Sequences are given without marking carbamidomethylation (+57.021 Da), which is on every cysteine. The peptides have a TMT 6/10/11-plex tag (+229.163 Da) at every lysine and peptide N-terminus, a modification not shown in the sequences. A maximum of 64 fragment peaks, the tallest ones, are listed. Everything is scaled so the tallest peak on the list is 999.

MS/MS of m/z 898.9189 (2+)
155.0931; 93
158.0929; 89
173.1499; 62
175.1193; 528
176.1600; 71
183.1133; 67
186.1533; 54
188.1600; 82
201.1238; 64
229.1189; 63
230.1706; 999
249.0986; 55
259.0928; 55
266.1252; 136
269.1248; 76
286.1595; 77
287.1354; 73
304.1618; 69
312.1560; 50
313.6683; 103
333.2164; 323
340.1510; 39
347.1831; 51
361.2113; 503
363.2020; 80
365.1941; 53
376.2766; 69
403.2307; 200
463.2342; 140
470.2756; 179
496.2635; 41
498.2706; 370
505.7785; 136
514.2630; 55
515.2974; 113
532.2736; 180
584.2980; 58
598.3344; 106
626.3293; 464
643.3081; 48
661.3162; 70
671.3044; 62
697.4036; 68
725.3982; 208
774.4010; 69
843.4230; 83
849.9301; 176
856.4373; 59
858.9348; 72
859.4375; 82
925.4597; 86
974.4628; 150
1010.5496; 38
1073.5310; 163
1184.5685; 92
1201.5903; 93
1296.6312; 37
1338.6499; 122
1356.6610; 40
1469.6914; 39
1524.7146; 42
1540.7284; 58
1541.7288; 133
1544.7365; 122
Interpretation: MHQVMS[Phospho]IEEVER (99%)
Molecular formula: C69[13C]4H123N19[15N]O26PS2; Error: +1.8 ppm; Backbone bonds with an ion: 11 of 11; Species: Mus musculus; Precursor neutral mass: 1795.823 Da; Order taken from the database: none
Annotated peaks:
175.1193 → y1
304.1618 → y2
403.2307 → y3
532.2736 → y4
661.3162 → y5
774.4010 → y6
361.2113 → b1
498.2706 → b2
626.3293 → b3
725.3982 → b4
856.4373 → b5
158.0929 → y1-NH3
287.1354 → y2-NH3
514.2630 → y4-H2O
643.3081 → y5-H2O
843.4230 → y7-H3PO4
974.4628 → y8-H3PO4
1073.5310 → y9-H3PO4
1201.5903 → y10-H3PO4
1338.6499 → y11-H3PO4
925.4597 → b6-H3PO4
463.2342 → b6-H3PO4^2
584.2980 → b8-H3PO4^2
1296.6312 → b9-H3PO4
333.2164 → a1
470.2756 → a2
598.3344 → a3
697.4036 → a4
849.9301 → parent-H3PO4^2
201.1238 → int(EV-CO)
229.1189 → int(EV)
259.0928 → int(EE)
266.1252 → int(HQ)
365.1941 → int(HQV)
230.1706 → whole tag

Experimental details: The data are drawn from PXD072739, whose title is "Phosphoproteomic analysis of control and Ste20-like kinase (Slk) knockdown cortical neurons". This one is from Mus musculus. The sample: material: cultured cortical neurons; time: 14-15 days in vitro; medium: Basal Medium Eagle with B-27, FBS, glucose, L-glutamine; extract: phosphopeptide enrichment; mixed conditions: control vector (channels 126-128C) and Slk knockdown shRNA (channels 129N-131). Protein cleavage by trypsin. Instrument: Q Exactive, HCD.